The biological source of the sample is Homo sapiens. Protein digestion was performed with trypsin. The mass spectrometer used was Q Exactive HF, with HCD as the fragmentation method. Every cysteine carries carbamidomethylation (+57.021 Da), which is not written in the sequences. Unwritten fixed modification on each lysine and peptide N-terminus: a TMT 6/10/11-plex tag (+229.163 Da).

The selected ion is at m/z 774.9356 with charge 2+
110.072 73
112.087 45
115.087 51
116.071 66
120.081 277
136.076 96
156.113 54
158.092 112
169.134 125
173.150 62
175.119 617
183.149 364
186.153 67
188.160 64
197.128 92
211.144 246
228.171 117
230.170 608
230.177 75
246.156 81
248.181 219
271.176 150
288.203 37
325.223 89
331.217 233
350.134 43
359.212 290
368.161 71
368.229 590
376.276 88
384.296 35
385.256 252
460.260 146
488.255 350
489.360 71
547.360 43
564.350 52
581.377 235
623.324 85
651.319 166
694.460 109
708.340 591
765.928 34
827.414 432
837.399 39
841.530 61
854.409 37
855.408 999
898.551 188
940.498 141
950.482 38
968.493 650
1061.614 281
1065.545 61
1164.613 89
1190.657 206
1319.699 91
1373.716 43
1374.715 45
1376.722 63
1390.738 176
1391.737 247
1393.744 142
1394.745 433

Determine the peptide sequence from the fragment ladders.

The neutral mass calculated from the precursor m/z 774.9356 and charge 2+ is 1547.857 Da.

The y series is read from the C-terminus and starts from water plus a proton (19.018):
y1 175.119: +156.101 = R
y2 288.203: +113.084 = L/I
y3 385.256: +97.053 = P
y5 581.377: +196.121 = a gap that fits P + V (order open)
y6 694.460: +113.083 = L/I
y7 841.530: +147.070 = F
y8 898.551: +57.021 = G
y9 1061.614: +163.063 = Y
y10 1190.657: +129.043 = E
MH+ minus the last y ion: 358.21 = E with the terminal +229.16

b ladder (N-terminus first), start = proton (1.007):
b1 359.212: +358.205 = E with the terminal +229.16
b2 488.255: +129.043 = E
b3 651.319: +163.064 = Y
b4 708.340: +57.021 = G
b5 855.408: +147.068 = F
b6 968.493: +113.085 = L/I
b7 1065.545: +97.052 = P
b8 1164.613: +99.068 = V
Beyond the last b ion, up to the whole peptide (MH+, less water): 366.24 = an unread stretch

Matched to EEYGFLPVPLR, 1547.855 Da calc. The mass differences alone cannot distinguish L from I.

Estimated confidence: confident, 99%
Peak assignments: 112.087 Imm-R-NH3, 120.081 Imm-F, 136.076 Imm-Y, 158.092 y1-NH3, 169.134 internal PV-CO, 175.119 y1, 183.149 internal LP-CO, 197.128 internal PV, 211.144 internal LP, 230.170 intact tag, 271.176 y2-NH3, 288.203 y2, 331.217 a1, 350.134 internal EYG, 359.212 b1, 368.161 internal YGF, 368.229 y3-NH3, 385.256 y3, 460.260 a2, 488.255 b2, 564.350 y5-NH3, 581.377 y5, 623.324 a3, 651.319 b3, 694.460 y6, 708.340 b4, 765.928 parent-H2O++, 827.414 a5, 837.399 b5-H2O, 841.530 y7, 855.408 b5, 898.551 y8, 940.498 a6, 950.482 b6-H2O, 968.493 b6, 1061.614 y9, 1065.545 b7, 1164.613 b8, 1190.657 y10